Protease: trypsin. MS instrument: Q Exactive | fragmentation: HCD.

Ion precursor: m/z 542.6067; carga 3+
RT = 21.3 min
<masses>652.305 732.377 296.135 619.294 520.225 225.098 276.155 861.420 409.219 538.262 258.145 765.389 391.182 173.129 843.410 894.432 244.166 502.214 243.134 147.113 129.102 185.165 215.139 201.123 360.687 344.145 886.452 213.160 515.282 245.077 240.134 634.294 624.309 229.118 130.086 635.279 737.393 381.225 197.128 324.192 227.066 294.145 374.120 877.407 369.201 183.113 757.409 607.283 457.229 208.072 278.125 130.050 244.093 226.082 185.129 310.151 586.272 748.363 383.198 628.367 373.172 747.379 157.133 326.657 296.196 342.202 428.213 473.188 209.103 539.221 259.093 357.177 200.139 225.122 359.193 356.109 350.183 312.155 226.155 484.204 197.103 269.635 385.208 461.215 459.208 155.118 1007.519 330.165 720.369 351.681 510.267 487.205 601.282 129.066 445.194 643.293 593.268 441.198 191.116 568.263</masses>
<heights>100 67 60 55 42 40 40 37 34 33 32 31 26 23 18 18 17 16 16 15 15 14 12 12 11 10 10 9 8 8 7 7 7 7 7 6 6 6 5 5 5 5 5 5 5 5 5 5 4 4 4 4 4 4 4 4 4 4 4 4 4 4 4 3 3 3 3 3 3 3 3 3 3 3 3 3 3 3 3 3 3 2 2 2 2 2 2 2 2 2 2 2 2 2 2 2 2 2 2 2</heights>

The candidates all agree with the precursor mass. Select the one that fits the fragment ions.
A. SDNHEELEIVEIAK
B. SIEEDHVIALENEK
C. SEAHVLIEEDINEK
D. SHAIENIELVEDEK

The answer is D, SHAIENIELVEDEK.

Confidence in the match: confident, 99%
Assignments: {"652.305": "b6", "732.377": "y6", "296.135": "b3", "619.294": "y5", "520.225": "y4", "225.098": "b2", "276.155": "y2", "861.420": "y7", "409.219": "b4", "538.262": "b5", "258.145": "y2-H2O", "765.389": "b7", "391.182": "y3", "843.410": "y7-H2O", "894.432": "b8", "502.214": "y4-H2O", "243.134": "int IE", "147.113": "y1", "129.102": "y1-H2O", "185.165": "int LV-CO", "215.139": "int IE-CO", "201.123": "int VE-CO", "344.145": "int VED", "213.160": "int LV", "245.077": "int ED", "634.294": "b6-H2O", "624.309": "a6", "229.118": "int VE", "130.086": "y1-NH3", "635.279": "b6-NH3", "737.393": "a7", "381.225": "a4", "324.192": "int ELV-H2O", "227.066": "int ED-H2O", "374.120": "int EDE", "877.407": "b8-NH3", "457.229": "int LVED", "278.125": "b3-H2O", "244.093": "int EN", "226.082": "int EN-H2O", "185.129": "int AI", "310.151": "y5^2+", "748.363": "b7-NH3", "383.198": "b7^2+", "373.172": "y3-H2O", "747.379": "b7-H2O", "157.133": "int AI-CO", "326.657": "b6^2+", "342.202": "int ELV", "428.213": "int AIEN", "473.188": "int VEDE", "209.103": "int HA", "357.177": "int IEN", "225.122": "int IE-H2O", "356.109": "int EDE-H2O", "197.103": "a2", "269.635": "b5^2+", "1007.519": "b9", "510.267": "a5", "601.282": "y5-H2O"}